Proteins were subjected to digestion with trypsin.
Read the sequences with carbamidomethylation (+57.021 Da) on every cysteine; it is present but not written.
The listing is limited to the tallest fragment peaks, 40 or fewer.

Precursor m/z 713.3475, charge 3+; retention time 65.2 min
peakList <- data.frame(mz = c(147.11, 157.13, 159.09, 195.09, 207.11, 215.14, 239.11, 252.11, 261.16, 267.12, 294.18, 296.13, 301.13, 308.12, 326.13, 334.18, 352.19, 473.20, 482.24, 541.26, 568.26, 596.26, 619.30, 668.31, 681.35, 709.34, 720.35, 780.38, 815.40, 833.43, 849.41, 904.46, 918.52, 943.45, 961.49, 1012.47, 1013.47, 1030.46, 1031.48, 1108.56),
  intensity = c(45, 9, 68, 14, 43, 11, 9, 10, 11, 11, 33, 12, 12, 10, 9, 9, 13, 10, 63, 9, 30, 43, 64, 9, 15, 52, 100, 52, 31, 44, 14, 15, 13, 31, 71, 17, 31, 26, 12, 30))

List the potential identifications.
1. GTWNHIAYSFGALTHGMFK, probability 0.99

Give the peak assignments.
147.11 y1 | 159.09 imm(W) | 195.09 int HG | 215.14 int LT | 239.11 int TH | 252.11 int NH | 294.18 y2 | 296.13 int THG | 301.13 int WN | 326.13 int HGM | 352.19 int LTH | 473.20 int HGMF | 482.24 y4 | 568.26 a5 | 596.26 b5 | 619.30 y5 | 681.35 a6 | 709.34 b6 | 720.35 y6 | 780.38 b7 | 833.43 y7 | 904.46 y8 | 943.45 b8 | 961.49 y9 | 1012.47 b9-H2O | 1030.46 b9 | 1031.48 b9 isotope | 1108.56 y10

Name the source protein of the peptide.
Glutamine synthetase (glnA, A0A2T6RRA6, Helicobacter pylori), residues 36 to 54; it is shared, with other genes numbering 14.

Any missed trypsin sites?
None.

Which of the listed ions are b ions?
b5, b6, b7, b8 and b9.

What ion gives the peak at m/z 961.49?
The peak at m/z 961.49 is y9: the last 9 residues (GALTHGMFK), charge 1+.